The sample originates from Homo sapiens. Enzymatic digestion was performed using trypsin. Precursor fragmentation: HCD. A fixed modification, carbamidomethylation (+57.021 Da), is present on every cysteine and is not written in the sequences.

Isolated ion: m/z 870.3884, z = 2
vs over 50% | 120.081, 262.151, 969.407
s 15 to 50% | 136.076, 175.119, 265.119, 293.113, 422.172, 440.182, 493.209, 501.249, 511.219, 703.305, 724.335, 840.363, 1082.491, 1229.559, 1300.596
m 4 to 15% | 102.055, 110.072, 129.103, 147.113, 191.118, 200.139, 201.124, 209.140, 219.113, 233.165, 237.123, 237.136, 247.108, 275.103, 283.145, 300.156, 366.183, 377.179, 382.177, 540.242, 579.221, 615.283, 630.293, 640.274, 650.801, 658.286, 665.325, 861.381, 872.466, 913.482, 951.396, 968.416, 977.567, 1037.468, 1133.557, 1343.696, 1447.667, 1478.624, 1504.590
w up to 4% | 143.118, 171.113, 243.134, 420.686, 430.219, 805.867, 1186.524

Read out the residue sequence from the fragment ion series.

In neutral form, the 2+ precursor at m/z 870.3884 has a mass of 1738.762 Da.

From a start of water plus a proton (19.018), the y ions read from the C-terminal end:
y1 175.119: +156.101 = R
y2 262.151: +87.032 = S
y3 377.179: +115.028 = D
y4 540.242: +163.063 = Y
y5 703.305: +163.063 = Y
y6 840.363: +137.058 = H
y7 969.407: +129.044 = E
y8 1082.491: +113.084 = L/I
y9 1229.559: +147.068 = F
y10 1300.596: +71.037 = A
y11 1447.667: +147.071 = F
Step from the final y ion to the whole peptide (MH+): 292.10 = a gap that may be E + Y (this step gives no order)

b series, read from the N-terminus, starting from a proton (1.007):
b2 293.113: +292.106 = a gap that may be E + Y (this step gives no order)
b3 440.182: +147.069 = F
b4 511.219: +71.037 = A
b5 658.286: +147.067 = F
b ion 1037.468: +379.182 = residues left unassigned
b ion 1478.624: +441.156 = residues left unassigned
Spacing between the final b ion and MH+ minus water: 243.13 = a gap that may be D + K, or R + S (this step gives no order)

Combined: (292.106 Da)FAFLEHYYDSR. These steps give only the mass of each gap. Each L may be isoleucine.

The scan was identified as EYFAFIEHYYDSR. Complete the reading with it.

Gap 292.106 -> EY (292.106)
Its calculated mass is 1738.763 Da, and the precursor gives 1738.762.

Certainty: 0.99
Fragment matches: a(1)+ = 102.055, immonium H = 110.072, immonium F = 120.081, immonium Y = 136.076, y(1)+ = 175.119, internal-FA-CO = 191.118, internal-FA = 219.113, internal-IE = 243.134, y(2)+ = 262.151, a(2)+ = 265.119, b(2)-H2O+ = 275.103, b(2)+ = 293.113, internal-FAF = 366.183, y(3)+ = 377.179, internal-YFA = 382.177, y(6)++ = 420.686, b(3)-H2O+ = 422.172, b(3)+ = 440.182, b(4)-H2O+ = 493.209, b(4)+ = 511.219, y(4)+ = 540.242, internal-HYYD = 579.221, y(9)++ = 615.283, a(5)+ = 630.293, b(5)-H2O+ = 640.274, y(10)++ = 650.801, b(5)+ = 658.286, y(5)+ = 703.305, y(11)++ = 724.335, y(12)++ = 805.867, y(6)+ = 840.363, p-H2O++ = 861.381, y(7)-H2O+ = 951.396, y(7)+ = 969.407, b(8)+ = 1037.468, y(8)+ = 1082.491, y(9)+ = 1229.559, y(10)+ = 1300.596, y(11)+ = 1447.667, b(11)+ = 1478.624